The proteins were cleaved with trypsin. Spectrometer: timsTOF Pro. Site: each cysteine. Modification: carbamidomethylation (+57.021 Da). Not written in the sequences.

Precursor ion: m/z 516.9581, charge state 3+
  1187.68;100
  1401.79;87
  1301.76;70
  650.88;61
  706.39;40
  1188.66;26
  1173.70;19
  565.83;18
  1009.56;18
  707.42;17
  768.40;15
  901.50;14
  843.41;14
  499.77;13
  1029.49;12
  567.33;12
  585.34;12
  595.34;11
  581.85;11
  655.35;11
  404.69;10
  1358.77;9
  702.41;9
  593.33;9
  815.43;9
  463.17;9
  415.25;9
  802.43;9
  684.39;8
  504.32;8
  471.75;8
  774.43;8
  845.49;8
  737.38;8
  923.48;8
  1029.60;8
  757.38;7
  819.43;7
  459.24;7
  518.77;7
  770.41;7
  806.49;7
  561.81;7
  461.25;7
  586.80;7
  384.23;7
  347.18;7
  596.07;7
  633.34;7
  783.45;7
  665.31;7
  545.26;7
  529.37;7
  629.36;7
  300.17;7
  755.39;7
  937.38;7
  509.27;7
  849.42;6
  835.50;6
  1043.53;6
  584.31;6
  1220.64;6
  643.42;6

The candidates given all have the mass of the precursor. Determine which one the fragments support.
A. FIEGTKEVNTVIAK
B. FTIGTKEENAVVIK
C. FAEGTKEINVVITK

Answer: B, FTIGTKEENAVVIK. Matched b and y ions by option: 1 for A, 8 for B and 1 for C.

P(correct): 99%
Explained peaks: 529.37 y5 | 643.42 y6 | 901.50 y8 | 1029.60 y9 | 565.83 y10++ | 1187.68 y11 | 650.88 y12++ | 1401.79 y13 | 585.34 y11-H2O++ | 586.80 b11-H2O++ | 384.23 NAVV internal